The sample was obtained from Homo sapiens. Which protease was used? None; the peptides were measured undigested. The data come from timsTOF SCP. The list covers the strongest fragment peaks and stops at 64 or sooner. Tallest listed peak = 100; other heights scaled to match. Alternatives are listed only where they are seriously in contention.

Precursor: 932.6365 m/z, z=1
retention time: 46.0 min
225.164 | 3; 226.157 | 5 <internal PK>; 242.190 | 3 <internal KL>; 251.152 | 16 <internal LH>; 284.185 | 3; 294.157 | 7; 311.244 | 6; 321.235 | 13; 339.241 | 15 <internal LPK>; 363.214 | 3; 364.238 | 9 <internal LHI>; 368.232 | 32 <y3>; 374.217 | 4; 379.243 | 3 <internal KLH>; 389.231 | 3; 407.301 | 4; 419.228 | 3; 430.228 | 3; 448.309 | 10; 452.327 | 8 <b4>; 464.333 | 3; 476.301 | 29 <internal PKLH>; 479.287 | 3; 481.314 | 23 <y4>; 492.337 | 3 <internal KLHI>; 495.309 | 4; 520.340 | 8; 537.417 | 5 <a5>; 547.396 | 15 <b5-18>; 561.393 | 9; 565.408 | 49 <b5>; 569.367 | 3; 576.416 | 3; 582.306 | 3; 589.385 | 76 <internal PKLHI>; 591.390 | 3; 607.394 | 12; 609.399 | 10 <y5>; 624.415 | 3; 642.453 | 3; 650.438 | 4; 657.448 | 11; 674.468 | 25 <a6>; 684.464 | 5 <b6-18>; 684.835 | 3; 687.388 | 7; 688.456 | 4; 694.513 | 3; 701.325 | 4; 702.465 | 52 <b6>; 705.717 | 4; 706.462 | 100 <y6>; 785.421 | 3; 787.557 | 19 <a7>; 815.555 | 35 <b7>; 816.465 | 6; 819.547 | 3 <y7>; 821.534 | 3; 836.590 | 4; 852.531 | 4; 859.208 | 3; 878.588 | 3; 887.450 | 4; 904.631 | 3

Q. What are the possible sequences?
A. LLPKLHIV (99%)

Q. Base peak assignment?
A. m/z 706.462 represents y6, namely the last 6 residues (PKLHIV), charge 1+.

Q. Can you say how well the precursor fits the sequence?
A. By calculation the m/z is 932.6291, which means an error of +7.9 ppm.

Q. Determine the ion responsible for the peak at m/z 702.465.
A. The signal at m/z 702.465 corresponds to b6, namely the first 6 residues (LLPKLH), charge 1+.